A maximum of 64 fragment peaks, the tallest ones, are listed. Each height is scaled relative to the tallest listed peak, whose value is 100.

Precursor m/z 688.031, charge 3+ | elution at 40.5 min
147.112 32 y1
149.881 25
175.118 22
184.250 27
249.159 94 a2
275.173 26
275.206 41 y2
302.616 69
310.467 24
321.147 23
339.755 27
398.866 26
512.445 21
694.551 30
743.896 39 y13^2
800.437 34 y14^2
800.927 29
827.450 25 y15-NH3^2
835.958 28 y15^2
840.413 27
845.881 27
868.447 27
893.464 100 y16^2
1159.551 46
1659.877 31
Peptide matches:
1. LYDALSIRPDASQDEIKK, 90%
Modified residues: none
Monoisotopic mass: 2061.0742 Da
Share of listed intensity explained: 44%
Cleavages seen: 6 of 17
Species: Aspergillus brasiliensis
Residues whose order the peaks leave open: L1-Y2, S6-I16

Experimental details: Sampled organism(s): Aspergillus brasiliensis CBS 101740. Sample conditions: strain: CBS 101740; material: conidia; treatment: untreated control; dose: 0 J/cm2. Proteolysis: trypsin. Spectrometer: Q Exactive HF.